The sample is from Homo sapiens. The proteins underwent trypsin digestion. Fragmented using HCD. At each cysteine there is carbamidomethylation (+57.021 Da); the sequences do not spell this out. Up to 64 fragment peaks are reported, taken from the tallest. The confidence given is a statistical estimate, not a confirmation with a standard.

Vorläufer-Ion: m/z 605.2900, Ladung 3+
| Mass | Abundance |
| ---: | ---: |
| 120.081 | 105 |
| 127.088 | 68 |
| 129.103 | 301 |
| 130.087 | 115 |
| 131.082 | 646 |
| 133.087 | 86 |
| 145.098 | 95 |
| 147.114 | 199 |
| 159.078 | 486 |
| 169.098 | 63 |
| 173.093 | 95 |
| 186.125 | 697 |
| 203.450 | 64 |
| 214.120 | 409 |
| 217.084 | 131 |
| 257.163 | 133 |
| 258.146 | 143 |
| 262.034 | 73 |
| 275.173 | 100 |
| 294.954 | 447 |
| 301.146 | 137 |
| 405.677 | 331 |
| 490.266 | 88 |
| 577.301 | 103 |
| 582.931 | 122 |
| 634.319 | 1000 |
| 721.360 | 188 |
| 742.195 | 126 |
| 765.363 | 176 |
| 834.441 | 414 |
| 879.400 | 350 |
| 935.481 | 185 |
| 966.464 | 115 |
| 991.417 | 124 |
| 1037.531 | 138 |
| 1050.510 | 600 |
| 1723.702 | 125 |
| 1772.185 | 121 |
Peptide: NVSGISFTENMGSSQQK, probability 0.99
Modifications: none
Elemental formula: C74H120N22O29S
Error: +9.3 ppm
Protein: E3 SUMO-protein ligase RanBP2 (RANBP2, P49792)
Protein positions: 1105-1121
Neutral mass: 1812.848 Da
Stretches of unproven order: N1-V2, S3-E9, S14-Q15
Fragment assignments:
634.319  y6
186.125  a2
214.120  b2
879.400  y8
129.103  y1-18
147.114  y1
765.363  y7
258.146  y2-17
257.163  y2-18
991.417  y9-17
130.087  y1-17
120.081  imm(F)
577.301  y5
275.173  y2
490.266  y4